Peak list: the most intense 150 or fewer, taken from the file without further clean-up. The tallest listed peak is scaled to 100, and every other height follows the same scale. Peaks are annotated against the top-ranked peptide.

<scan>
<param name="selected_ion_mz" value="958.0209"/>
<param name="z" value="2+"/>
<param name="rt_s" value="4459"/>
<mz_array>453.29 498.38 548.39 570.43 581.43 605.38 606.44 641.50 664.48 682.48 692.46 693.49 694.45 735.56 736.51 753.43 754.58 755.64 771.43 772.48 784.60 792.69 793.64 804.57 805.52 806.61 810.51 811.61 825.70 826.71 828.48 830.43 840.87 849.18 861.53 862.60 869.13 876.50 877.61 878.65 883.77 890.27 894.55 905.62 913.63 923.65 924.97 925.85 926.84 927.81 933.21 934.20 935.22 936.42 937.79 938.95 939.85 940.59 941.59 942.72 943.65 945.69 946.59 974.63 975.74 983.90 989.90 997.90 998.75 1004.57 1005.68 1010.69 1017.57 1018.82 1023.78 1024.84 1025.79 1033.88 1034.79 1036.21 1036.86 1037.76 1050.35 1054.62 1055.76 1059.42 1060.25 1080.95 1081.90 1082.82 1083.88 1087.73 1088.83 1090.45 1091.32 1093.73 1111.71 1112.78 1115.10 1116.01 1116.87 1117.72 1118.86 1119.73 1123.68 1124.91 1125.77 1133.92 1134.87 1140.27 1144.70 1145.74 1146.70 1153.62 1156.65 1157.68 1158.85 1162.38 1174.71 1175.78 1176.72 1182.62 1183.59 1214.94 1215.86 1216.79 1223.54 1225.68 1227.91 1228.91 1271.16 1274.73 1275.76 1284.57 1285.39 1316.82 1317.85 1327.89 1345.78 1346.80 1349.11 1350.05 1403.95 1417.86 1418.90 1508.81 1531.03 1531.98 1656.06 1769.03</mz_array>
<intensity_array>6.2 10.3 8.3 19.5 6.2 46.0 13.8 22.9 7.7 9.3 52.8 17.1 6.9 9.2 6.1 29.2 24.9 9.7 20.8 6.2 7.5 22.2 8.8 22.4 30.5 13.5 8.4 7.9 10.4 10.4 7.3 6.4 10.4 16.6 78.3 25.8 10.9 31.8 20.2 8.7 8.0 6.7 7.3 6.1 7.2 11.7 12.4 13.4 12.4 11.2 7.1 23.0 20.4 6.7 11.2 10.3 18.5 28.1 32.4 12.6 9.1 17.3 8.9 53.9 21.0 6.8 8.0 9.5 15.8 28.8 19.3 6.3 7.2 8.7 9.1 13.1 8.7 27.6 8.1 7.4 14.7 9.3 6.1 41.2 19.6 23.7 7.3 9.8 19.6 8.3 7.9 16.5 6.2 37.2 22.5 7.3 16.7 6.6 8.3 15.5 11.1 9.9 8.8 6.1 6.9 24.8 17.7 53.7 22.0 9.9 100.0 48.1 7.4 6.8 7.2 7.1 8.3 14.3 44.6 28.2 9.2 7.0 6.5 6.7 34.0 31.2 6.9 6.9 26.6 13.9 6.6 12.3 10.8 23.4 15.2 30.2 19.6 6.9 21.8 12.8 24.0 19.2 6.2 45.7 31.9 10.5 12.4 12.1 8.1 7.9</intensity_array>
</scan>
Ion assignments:
b6: 498.38
y4: 570.43
b7-H2O: 581.43
y5: 641.50
b8-H2O: 682.48
b9-H2O: 753.43
b9: 771.43
b9 iso1: 772.48
y6: 804.57
b10-H2O: 810.51
b10: 828.48
y7: 861.53
y7 iso1: 862.60
b11-H2O: 923.65
b11: 941.59
b11 iso1: 942.72
y8: 974.63
y8 iso1: 975.74
b12: 1054.62
b12 iso1: 1055.76
y9: 1087.73
y9 iso1: 1088.83
b13-H2O: 1093.73
b13: 1111.71
b13 iso1: 1112.78
y10: 1144.70
y10 iso1: 1145.74
y11: 1215.86
y11 iso1: 1216.79
b14: 1274.73
b14 iso1: 1275.76
y12: 1316.82
y12 iso1: 1317.85
b15-H2O: 1327.89
b15: 1345.78
b15 iso1: 1346.80
y13: 1417.86
y13 iso1: 1418.90
b16: 1508.81
y14: 1531.03
y14 iso1: 1531.98
b17: 1656.06
Sequence: AGQGAITTAGILGYAYFLK, probability 99%
Molecular formula: C90H139N21O25; Precursor error: +1.1 ppm; Explained intensity: 39%; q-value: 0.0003

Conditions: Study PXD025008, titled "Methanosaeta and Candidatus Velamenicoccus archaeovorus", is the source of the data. Experimental condition: run type: fraction series; organism: Methanosaeta and Candidatus Velamenicoccus archaeovorus (enrichment culture); material: cells; medium: methanogenic medium with limonene as carbon source; fraction: gel slice 10. The protease used was trypsin. Measured on LTQ Orbitrap Velos (CID). Low-resolution MS/MS; allow 0.5 m/z on fragment masses.